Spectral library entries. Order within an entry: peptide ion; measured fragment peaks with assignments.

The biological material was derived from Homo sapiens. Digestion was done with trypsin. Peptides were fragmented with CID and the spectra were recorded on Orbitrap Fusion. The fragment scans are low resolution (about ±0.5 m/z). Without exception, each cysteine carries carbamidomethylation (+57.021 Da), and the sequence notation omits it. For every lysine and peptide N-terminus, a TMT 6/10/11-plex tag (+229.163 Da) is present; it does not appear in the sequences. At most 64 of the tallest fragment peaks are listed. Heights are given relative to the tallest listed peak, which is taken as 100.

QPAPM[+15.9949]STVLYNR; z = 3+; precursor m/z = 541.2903
```
228.16 , 2
245.15 , 2
263.74 , 3
289.21 , 2
312.29 , 1
358.22 , 3 "b1"
369.23 , 2
376.27 , 1
385.84 , 7
420.37 , 2
426.99 , 2
429.28 , 2 "b6^2"
452.28 , 16 "y3"
453.26 , 3 "y3+i"
456.85 , 2
461.95 , 8
470.91 , 21 "b7-H2O^2"
480.01 , 6
483.36 , 3
483.97 , 2
484.81 , 2
495.80 , 2
497.12 , 4
500.13 , 2 "y8^2"
502.60 , 2
503.80 , 2
506.17 , 9
507.44 , 2
508.18 , 2 "b3-H2O"
509.35 , 7
510.95 , 4
512.03 , 4
513.39 , 1
514.28 , 4
515.21 , 6
516.90 , 5
518.26 , 2
519.68 , 6
520.41 , 100 "b8-H2O^2"
521.64 , 4
523.27 , 4
524.17 , 4
526.19 , 33 "b3"
527.50 , 5
529.47 , 83 "b8^2"
532.43 , 10
533.79 , 1
535.28 , 2
549.00 , 12 "y9^2"
565.30 , 39 "y4"
566.40 , 7 "y4+i"
586.03 , 17 "b9^2"
615.42 , 2
664.27 , 8 "y5"
665.38 , 4 "y5+i"
667.43 , 4 "b10^2"
688.49 , 5
713.40 , 3
733.01 , 2
734.32 , 1
834.50 , 1
852.25 , 5 "y7"
853.71 , 2
940.40 , 1
```
Reliability: 99%

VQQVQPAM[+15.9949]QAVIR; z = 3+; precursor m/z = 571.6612
```
274.17 , 2
288.24 , 2
293.61 , 6
320.53 , 3
328.99 , 8 "b1"
342.94 , 23 "b4^2"
351.32 , 2
376.33 , 4
406.84 , 5
407.57 , 3
433.33 , 5
435.58 , 3
451.50 , 37 "y8^2"
452.48 , 2
457.33 , 4
458.42 , 2
473.31 , 4
474.35 , 2
483.98 , 3
490.93 , 3
507.18 , 2
510.26 , 2
515.63 , 8
518.56 , 2
520.47 , 3
527.59 , 4
536.68 , 6
540.87 , 2
544.52 , 4
545.93 , 4
548.52 , 2
549.92 , 7
550.93 , 4
551.99 , 2
554.21 , 7
556.74 , 3
557.83 , 7
559.51 , 2
560.48 , 100
563.07 , 9
566.10 , 2
577.34 , 3
580.42 , 3
585.37 , 19 "b3"
586.38 , 6
589.37 , 4
611.99 , 2
633.05 , 12
652.54 , 2
661.46 , 5
664.05 , 6
684.34 , 8 "b4"
685.36 , 2 "b4+i"
704.63 , 2
713.82 , 7
733.34 , 3 "y6"
770.52 , 7
812.28 , 13 "b5"
813.68 , 8
869.41 , 4
901.29 , 25 "y8"
902.55 , 19
1029.21 , 2
1030.49 , 2
```
Reliability: 99%